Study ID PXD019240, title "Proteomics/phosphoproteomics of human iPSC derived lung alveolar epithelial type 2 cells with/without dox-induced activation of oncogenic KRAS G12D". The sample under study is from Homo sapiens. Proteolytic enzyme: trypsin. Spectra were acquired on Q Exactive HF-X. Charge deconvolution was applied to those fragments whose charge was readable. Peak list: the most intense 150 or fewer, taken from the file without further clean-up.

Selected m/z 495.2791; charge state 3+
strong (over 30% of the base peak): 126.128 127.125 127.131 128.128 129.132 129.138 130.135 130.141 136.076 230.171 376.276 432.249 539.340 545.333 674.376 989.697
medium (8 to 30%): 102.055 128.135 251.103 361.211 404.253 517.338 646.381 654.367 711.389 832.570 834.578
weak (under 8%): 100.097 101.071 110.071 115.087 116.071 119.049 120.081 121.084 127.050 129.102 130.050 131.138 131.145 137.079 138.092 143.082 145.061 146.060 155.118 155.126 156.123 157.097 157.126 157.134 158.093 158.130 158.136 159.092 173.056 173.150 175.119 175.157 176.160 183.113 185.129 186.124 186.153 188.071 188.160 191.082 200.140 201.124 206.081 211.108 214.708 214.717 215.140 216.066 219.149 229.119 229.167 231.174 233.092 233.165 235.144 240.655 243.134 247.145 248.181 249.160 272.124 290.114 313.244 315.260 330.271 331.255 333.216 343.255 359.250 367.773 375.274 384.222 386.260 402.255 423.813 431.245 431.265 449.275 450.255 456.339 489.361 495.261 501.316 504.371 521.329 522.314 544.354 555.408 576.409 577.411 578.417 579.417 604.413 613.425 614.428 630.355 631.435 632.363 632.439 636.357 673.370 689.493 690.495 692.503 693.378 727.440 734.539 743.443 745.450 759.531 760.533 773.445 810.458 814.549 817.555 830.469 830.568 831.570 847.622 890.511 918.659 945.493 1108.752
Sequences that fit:
- (+229.16)-MALEVGDYK(+229.16) - 0.99
Modifications: a TMT 6/10/11-plex tag on the N-terminus and a TMT 6/10/11-plex tag on K9
Elemental formula: C61[13C]8H112N12[15N]2O19S
Calculated monoisotopic mass: 1482.8158 Da
Intensity explained: 75%
From protein: Cadherin-1 (CDH1, P12830)
Position in protein: 656-664
Species: Homo sapiens
Observed mass: 1482.815 Da
Stretches of unproven order: none
Marked peaks: imm(E) (102.055) | reporter ion (126.128) | reporter ion (127.125) | reporter ion (127.131) | reporter ion (128.128) | reporter ion (128.135) | internal VG-CO (129.102) | reporter ion (129.132) | reporter ion (129.138) | reporter ion (130.135) | reporter ion (130.141) | reporter ion (131.138) | reporter ion (131.145) | imm(Y) (136.076) | imm(Y) M+1 (137.079) | internal GD-CO (145.061) | internal VG (157.097) | internal AL-CO (157.134) | internal GD (173.056) | internal AL (185.129) | internal EV-CO (201.124) | internal EV-H2O (211.108) | internal LE-CO (215.140) | internal EV (229.119) | tag ion (230.171) | tag ion M+1 (231.174) | internal LE (243.134) | internal VGD (272.124) | a_1 (333.216) | y_1-NH3 (359.250) | b_1 (361.211) | y_1 (376.276) | a_2 (404.253) | b_2 (432.249) | a_3 (517.338) | y_2-H2O (521.329) | y_2-NH3 (522.314) | y_2 (539.340) | b_3 (545.333) | y_3-H2O (636.357) | a_4 (646.381) | y_3 (654.367) | b_4 (674.376) | y_4-H2O (693.378) | y_4 (711.389) | a_5 (745.450) | b_5 (773.445) | y_5 (810.458) | b_6 (830.469) | b_7 (945.493)